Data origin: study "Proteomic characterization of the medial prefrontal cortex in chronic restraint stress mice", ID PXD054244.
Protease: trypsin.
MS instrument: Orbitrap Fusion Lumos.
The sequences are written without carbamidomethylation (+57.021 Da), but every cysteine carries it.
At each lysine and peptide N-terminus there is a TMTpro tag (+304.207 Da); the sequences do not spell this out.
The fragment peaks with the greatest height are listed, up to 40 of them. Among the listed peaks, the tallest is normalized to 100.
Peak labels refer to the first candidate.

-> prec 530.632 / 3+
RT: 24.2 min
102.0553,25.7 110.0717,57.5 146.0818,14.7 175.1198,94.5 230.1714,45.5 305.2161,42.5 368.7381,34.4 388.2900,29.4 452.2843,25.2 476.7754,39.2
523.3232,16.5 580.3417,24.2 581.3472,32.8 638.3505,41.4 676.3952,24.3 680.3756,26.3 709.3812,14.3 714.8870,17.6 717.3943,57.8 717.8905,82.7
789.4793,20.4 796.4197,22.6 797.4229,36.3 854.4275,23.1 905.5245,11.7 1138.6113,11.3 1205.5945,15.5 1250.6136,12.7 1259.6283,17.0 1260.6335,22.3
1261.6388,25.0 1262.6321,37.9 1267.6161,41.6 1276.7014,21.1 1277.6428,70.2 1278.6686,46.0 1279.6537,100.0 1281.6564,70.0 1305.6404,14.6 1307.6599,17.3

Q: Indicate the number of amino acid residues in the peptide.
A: 8 residues long.

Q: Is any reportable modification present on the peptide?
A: No reportable modification.

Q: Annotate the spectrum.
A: {"immonium E": 102.0553, "y1": 175.1198, "intact tag": 305.2161, "y3 2+": 368.7381, "b1": 452.2843, "y5 2+": 476.7754, "b2": 523.3232, "b3": 638.3505, "b5": 854.4275, "y7": 1138.6113}

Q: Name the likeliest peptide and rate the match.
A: FADTDKER
Probability correct: 0.99

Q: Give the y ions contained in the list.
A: y1, y3, y5 and y7.

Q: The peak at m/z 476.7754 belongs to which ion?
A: m/z 476.7754, ion y5 2+, the last 5 residues (TDKER), charge 2+.

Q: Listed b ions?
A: b1, b2, b3 and b5.